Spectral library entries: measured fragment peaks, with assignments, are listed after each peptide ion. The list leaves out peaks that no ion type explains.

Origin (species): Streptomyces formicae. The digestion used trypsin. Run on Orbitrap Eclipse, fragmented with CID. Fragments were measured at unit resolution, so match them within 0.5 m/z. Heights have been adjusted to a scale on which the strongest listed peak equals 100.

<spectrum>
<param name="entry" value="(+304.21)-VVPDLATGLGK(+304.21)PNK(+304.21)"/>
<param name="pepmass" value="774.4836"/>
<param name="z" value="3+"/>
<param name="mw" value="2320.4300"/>
<peak_list>
<peak mz="451.30" intensity="14" assignment="y1"/>
<peak mz="503.31" intensity="18" assignment="b2"/>
<peak mz="644.32" intensity="13" assignment="y3-H2O"/>
<peak mz="662.44" intensity="56" assignment="y3"/>
<peak mz="712.40" intensity="20" assignment="y8++"/>
<peak mz="715.48" intensity="26" assignment="b4"/>
<peak mz="747.64" intensity="18" assignment="y9++"/>
<peak mz="803.99" intensity="24" assignment="y10++"/>
<peak mz="830.59" intensity="100" assignment="b11++"/>
<peak mz="910.07" intensity="38" assignment="y12++"/>
<peak mz="936.04" intensity="19" assignment="b13++"/>
<peak mz="959.57" intensity="17" assignment="y13++"/>
</peak_list>
</spectrum>
ID confidence: firm, 99%

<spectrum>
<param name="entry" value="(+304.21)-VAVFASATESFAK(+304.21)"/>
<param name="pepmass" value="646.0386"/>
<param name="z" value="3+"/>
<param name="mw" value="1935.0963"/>
<peak_list>
<peak mz="431.29" intensity="5" assignment="b6-H2O++"/>
<peak mz="451.29" intensity="67" assignment="y1"/>
<peak mz="452.25" intensity="9" assignment="y1 M+1"/>
<peak mz="466.86" intensity="11" assignment="b7-H2O++"/>
<peak mz="475.78" intensity="6" assignment="b7++"/>
<peak mz="517.22" intensity="12" assignment="b8-H2O++"/>
<peak mz="522.34" intensity="98" assignment="y2"/>
<peak mz="523.27" intensity="16" assignment="y2 M+1"/>
<peak mz="526.24" intensity="9" assignment="b8++"/>
<peak mz="581.78" intensity="39" assignment="b9-H2O++"/>
<peak mz="590.72" intensity="14" assignment="b9++"/>
<peak mz="625.33" intensity="35" assignment="b10-H2O++"/>
<peak mz="634.41" intensity="46" assignment="b10++"/>
<peak mz="669.41" intensity="16" assignment="y3"/>
<peak mz="698.82" intensity="100" assignment="b11-H2O++"/>
<peak mz="707.90" intensity="13" assignment="b11++"/>
<peak mz="743.37" intensity="64" assignment="b12++"/>
<peak mz="756.40" intensity="14" assignment="y4"/>
<peak mz="950.55" intensity="8" assignment="b7"/>
</peak_list>
</spectrum>
ID confidence: firm, 99%

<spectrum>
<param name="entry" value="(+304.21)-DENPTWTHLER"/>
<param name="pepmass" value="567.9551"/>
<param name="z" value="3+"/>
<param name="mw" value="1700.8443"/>
<peak_list>
<peak mz="417.29" intensity="26" assignment="y3"/>
<peak mz="420.23" intensity="16" assignment="b1"/>
<peak mz="421.26" intensity="29" assignment="y6++"/>
<peak mz="431.30" intensity="21" assignment="b5++"/>
<peak mz="515.22" intensity="24" assignment="b6-H2O++"/>
<peak mz="520.26" intensity="53" assignment="y8++"/>
<peak mz="549.29" intensity="20" assignment="b2"/>
<peak mz="554.33" intensity="35" assignment="y4"/>
<peak mz="562.03" intensity="74" assignment="prec-H2O+++"/>
<peak mz="634.49" intensity="16" assignment="b8-H2O++"/>
<peak mz="646.29" intensity="11" assignment="b3-NH3"/>
<peak mz="655.37" intensity="66" assignment="y5"/>
<peak mz="656.36" intensity="16" assignment="y5 M+1"/>
<peak mz="663.30" intensity="100" assignment="b3"/>
<peak mz="664.34" intensity="21" assignment="b3 M+1"/>
<peak mz="699.86" intensity="12" assignment="b9++"/>
<peak mz="764.54" intensity="34" assignment="b10++"/>
<peak mz="841.45" intensity="88" assignment="y6"/>
<peak mz="842.45" intensity="28" assignment="y6 M+1"/>
<peak mz="861.43" intensity="25" assignment="b5"/>
</peak_list>
</spectrum>
ID confidence: firm, 99%

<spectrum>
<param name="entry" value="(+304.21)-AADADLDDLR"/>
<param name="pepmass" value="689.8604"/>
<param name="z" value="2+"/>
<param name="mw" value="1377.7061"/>
<peak_list>
<peak mz="288.19" intensity="48" assignment="y2"/>
<peak mz="376.27" intensity="8" assignment="b1"/>
<peak mz="403.15" intensity="12" assignment="y3"/>
<peak mz="447.23" intensity="4" assignment="b2"/>
<peak mz="562.31" intensity="27" assignment="b3"/>
<peak mz="631.34" intensity="29" assignment="y5"/>
<peak mz="680.87" intensity="9" assignment="prec-H2O++"/>
<peak mz="748.42" intensity="39" assignment="b5"/>
<peak mz="817.45" intensity="21" assignment="y7"/>
<peak mz="976.46" intensity="20" assignment="b7"/>
<peak mz="1003.54" intensity="10" assignment="y9"/>
<peak mz="1091.51" intensity="100" assignment="b8"/>
<peak mz="1092.48" intensity="11" assignment="b8 M+1"/>
</peak_list>
</spectrum>
ID confidence: firm, 99%